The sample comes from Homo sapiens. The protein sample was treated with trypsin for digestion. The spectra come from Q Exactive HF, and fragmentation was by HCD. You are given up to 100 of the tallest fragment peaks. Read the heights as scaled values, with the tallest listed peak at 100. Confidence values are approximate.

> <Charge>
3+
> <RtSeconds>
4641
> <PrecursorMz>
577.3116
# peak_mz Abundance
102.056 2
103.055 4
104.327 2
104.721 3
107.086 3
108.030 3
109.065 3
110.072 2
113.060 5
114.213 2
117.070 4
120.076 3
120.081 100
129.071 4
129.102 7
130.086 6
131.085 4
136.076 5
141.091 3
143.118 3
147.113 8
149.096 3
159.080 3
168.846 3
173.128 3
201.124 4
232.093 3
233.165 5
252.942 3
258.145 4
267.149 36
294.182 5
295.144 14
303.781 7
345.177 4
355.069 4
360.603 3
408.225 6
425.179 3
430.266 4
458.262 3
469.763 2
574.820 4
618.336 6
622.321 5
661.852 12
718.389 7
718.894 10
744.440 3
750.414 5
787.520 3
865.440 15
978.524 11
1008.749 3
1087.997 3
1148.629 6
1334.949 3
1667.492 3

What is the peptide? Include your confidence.
* FFLSSGLIDKVDNFK [very high, 99%]

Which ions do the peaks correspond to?
120.081 -> imm. F, 129.102 -> y1-H2O, 130.086 -> y1-NH3, 147.113 -> y1, 173.128 -> internal-LS-CO, 201.124 -> internal-LS, 232.093 -> internal-SSG, 258.145 -> internal-SGL, 267.149 -> a2, 294.182 -> y2, 295.144 -> b2, 345.177 -> internal-LSSG, 408.225 -> b3, 574.820 -> y10++, 618.336 -> y11++, 622.321 -> y5, 661.852 -> b12++, 718.389 -> y13++, 718.894 -> y13++ M+1, 750.414 -> y6, 865.440 -> y7, 978.524 -> y8, 1148.629 -> y10

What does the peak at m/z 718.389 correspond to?
The ion y13++ accounts for m/z 718.389: the last 13 residues (LSSGLIDKVDNFK), charge 2+.

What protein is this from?
Transmembrane protein 43 (TMEM43, Q9BTV4), residues 190 to 204.

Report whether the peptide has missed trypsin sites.
The count is 1, after K10.